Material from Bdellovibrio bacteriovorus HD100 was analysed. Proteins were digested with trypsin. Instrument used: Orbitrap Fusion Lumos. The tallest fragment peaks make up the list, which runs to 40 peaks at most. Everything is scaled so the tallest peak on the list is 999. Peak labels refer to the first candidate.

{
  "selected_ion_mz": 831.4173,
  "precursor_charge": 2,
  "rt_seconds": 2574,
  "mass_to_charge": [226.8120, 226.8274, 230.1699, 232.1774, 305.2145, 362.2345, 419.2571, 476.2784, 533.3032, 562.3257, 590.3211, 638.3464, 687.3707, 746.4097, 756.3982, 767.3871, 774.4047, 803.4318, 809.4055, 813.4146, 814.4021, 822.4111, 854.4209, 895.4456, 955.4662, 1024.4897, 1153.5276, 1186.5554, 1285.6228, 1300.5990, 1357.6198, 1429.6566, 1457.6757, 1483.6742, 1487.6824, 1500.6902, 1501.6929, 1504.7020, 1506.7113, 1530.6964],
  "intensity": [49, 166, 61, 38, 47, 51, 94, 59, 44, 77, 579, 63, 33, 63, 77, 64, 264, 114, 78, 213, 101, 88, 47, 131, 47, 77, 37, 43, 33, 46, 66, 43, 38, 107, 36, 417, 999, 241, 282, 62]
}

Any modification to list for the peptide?
Yes, it has a TMTpro tag on the N-terminus.

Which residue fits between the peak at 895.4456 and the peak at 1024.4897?
A residue mass of 129.0426, that of glutamate (E), matches the observed gap of 129.0441.

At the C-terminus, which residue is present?
Arginine (R)

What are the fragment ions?
476.2784 → y4
533.3032 → y5 +G
895.4456 → y9
1024.4897 → y10 +E
1153.5276 → y11 +E
1300.5990 → y12 +F
362.2345 → b1 +(+304.21)-G
638.3464 → b3 +FE
767.3871 → b4 +E
854.4209 → b5 +S
955.4662 → b6 +T
1186.5554 → b9 +SSG
1285.6228 → b10 +V
822.4111 → precursor-H2O(2+)
305.2145 → cleaved tag

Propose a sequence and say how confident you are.
(+304.21)-GFEESTSSGVTTR
Probability: 99%

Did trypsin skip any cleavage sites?
No.

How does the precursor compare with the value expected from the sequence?
Calculated m/z 831.4187 implies an error of -1.7 ppm.

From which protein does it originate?
Uncharacterized protein (Bd2043, Q6MLG8), residues 124 to 136.